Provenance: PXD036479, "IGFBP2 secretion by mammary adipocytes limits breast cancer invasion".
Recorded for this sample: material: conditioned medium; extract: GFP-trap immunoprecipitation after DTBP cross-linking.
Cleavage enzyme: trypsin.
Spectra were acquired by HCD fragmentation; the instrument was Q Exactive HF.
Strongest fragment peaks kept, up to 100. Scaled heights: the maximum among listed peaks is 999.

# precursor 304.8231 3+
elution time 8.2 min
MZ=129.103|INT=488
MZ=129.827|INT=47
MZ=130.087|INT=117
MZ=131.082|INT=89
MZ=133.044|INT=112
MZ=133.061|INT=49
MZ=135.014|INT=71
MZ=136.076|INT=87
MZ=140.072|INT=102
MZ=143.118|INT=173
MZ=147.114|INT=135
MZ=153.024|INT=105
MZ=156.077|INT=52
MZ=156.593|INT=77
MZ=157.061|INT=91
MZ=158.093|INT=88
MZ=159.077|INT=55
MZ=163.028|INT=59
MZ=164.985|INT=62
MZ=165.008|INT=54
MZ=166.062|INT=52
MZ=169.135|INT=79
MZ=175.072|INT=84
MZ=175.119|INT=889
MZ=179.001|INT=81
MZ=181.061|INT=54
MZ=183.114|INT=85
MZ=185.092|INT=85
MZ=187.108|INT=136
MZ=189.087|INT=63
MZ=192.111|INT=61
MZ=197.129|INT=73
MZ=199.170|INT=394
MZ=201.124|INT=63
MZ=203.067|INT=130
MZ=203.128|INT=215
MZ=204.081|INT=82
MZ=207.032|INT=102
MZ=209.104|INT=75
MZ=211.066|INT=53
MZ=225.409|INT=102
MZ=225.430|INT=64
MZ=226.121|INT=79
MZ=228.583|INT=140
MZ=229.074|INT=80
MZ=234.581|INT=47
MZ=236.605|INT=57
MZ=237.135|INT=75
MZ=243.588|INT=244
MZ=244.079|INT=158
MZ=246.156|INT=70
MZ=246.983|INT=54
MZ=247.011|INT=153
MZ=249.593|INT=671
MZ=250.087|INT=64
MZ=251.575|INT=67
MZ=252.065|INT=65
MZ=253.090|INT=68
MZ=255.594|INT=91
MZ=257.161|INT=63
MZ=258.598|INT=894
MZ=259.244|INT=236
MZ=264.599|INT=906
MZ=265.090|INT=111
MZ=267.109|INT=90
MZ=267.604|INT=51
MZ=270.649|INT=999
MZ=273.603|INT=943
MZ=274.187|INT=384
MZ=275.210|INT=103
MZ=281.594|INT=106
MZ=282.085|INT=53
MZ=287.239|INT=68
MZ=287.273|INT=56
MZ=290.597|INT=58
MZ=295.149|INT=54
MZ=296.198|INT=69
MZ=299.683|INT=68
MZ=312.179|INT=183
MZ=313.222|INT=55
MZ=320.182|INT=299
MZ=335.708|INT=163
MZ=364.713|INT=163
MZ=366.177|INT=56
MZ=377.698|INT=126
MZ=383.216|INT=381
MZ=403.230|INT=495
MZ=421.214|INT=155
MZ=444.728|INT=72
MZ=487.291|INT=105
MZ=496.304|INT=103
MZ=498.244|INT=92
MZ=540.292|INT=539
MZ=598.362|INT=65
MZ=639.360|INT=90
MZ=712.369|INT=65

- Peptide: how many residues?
  Residue count: 8.

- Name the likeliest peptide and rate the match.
  ASDVHEVR - very strong, 99%

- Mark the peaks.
  131.082 -> a2, 158.093 -> y1-NH3, 159.077 -> b2, 175.119 -> y1, 257.161 -> y2-NH3, 270.649 -> y4 2+, 274.187 -> y2, 320.182 -> y5 2+, 366.177 -> int. VHE, 377.698 -> y6 2+, 403.230 -> y3, 421.214 -> y7 2+, 540.292 -> y4, 639.360 -> y5

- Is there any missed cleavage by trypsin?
  Missed sites: 0.